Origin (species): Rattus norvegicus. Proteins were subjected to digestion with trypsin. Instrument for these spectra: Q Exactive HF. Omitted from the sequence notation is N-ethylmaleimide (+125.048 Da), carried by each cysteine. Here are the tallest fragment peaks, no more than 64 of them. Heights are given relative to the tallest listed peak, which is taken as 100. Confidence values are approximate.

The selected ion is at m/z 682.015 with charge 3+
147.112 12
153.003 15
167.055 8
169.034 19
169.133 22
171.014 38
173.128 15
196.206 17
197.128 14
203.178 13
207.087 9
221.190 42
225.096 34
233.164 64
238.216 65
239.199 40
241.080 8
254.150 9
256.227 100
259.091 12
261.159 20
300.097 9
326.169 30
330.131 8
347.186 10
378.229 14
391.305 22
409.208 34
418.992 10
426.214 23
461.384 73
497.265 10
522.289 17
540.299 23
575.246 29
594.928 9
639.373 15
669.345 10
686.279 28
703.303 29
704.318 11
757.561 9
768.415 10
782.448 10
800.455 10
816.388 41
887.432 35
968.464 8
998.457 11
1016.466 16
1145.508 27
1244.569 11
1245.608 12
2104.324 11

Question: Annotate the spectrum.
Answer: 147.112 (y1) | 347.186 (y3) | 575.246 (y4) | 703.303 (y5) | 816.388 (y6) | 887.432 (y7) | 1016.466 (y8) | 1145.508 (y9) | 1244.569 (y10) | 261.159 (b2) | 800.455 (b7) | 686.279 (y5-17) | 998.457 (y8-18) | 782.448 (b7-18) | 233.164 (a2) | 326.169 (PVE internal) | 540.299 (PVETL internal)

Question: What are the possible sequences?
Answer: IFPVETLVEEAIQCAEK, 99%

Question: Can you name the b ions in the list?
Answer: b2 and b7.